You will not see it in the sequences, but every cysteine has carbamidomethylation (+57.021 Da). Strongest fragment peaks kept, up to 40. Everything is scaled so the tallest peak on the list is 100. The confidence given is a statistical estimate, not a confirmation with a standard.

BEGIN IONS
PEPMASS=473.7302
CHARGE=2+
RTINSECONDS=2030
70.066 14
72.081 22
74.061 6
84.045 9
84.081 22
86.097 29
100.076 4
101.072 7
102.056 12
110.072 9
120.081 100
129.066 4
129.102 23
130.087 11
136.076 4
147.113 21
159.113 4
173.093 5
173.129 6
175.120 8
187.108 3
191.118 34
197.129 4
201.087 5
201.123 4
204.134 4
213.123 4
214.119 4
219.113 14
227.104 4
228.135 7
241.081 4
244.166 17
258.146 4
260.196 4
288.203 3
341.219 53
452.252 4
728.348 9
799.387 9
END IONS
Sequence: FAEEEPPK
Estimated confidence: 99%
Chemical formula: C43H63N9O15 | Bonds covered: 5 of 7 | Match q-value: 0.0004 | Observed mass: 945.446 Da
Peaks accounted for: y1 (147.113) | y2 (244.166) | y3 (341.219) | y6 (728.348) | y7 (799.387) | b2 (219.113) | y1-18 (129.102) | y1-17 (130.087) | y4-18 (452.252) | a2 (191.118) | internal AE-28 (173.093) | internal AE (201.087) | internal EP (227.104) | immonium P (70.066) | immonium E-18 (84.045) | immonium K-17 (84.081) | immonium E (102.056) | immonium F (120.081)

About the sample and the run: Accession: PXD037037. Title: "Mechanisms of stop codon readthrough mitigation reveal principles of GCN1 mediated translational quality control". Organisms in this study: Caenorhabditis elegans and Homo sapiens. Proteins were proteolysed with trypsin. For these measurements the instrument was Q Exactive HF and fragmentation was done by HCD.